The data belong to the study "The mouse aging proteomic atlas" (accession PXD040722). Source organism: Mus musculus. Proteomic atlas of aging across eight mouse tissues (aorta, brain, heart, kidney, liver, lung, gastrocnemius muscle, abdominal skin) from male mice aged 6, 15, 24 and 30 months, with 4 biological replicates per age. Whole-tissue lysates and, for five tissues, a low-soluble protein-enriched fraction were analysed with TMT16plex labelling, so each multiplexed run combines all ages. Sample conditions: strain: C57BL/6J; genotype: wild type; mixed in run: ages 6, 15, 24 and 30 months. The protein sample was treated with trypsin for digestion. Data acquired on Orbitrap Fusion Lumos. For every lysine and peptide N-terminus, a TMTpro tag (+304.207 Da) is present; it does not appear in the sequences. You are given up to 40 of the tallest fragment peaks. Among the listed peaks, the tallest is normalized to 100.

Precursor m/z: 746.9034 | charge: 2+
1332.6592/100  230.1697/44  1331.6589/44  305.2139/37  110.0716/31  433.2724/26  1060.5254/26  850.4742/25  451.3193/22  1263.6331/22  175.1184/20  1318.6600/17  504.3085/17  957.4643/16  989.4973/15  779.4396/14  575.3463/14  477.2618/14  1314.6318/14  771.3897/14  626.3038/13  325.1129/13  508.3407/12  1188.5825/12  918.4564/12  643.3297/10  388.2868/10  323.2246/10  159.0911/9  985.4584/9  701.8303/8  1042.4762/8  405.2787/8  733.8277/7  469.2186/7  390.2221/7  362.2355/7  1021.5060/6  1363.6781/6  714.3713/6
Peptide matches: {"QAAFGAPAWNR": "99%"}
Chemical formula: C62[13C]7H102N18[15N]2O17
Precursor error: +1.0 ppm
Backbone bonds with an ion: 7 of 10
Fragment assignments:
mz,ion
159.0911,Imm-W
175.1184,y1
305.2139,intact tag
405.2787,a1
433.2724,b1
469.2186,int(PAWN)
504.3085,b2
575.3463,b3
626.3038,y5-NH3
643.3297,y5
714.3713,y6
771.3897,y7
779.4396,b5
850.4742,b6
918.4564,y8
989.4973,y9
1060.5254,y10